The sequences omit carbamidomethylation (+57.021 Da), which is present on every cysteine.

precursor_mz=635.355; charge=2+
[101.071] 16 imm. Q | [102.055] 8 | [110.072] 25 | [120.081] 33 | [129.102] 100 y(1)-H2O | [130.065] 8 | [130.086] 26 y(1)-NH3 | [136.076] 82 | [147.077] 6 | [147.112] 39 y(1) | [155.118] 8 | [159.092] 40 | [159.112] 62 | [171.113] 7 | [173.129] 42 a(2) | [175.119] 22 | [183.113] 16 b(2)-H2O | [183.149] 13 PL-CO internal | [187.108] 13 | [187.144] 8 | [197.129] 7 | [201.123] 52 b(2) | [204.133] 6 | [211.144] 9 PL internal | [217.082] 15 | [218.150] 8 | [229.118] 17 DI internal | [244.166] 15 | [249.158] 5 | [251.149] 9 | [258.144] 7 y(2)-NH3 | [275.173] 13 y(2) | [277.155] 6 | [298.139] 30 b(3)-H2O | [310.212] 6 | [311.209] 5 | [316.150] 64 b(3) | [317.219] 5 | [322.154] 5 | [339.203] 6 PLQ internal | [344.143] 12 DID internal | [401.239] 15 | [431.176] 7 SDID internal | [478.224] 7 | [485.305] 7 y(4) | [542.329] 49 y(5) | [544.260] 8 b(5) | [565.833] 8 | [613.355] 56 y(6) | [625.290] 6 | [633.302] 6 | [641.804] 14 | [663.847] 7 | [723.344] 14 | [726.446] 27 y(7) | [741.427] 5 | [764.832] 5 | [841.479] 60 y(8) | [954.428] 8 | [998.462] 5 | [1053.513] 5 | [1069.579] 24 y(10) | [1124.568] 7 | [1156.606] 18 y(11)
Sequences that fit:
  LSDIDLAGPLQK - almost certain
PTMs: none
Formula: C56H96N14O19
Cleavages seen: 10 of 11
Stretches of unproven order: P9-L10

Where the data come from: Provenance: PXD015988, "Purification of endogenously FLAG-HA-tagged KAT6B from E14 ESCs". This one is from Mus musculus. Experimental condition: strain: E14 embryonic stem cells; material: nuclear extract; genotype: endogenous N-terminal FLAG-HA-tagged Kat6b; treatment: FLAG affinity purification, bait KAT6B; extract: anti-FLAG pull-down eluate, in-gel trypsin digest. Protein cleavage by trypsin. The peptide ions were fragmented by HCD; the mass spectrometer was Orbitrap Fusion Lumos.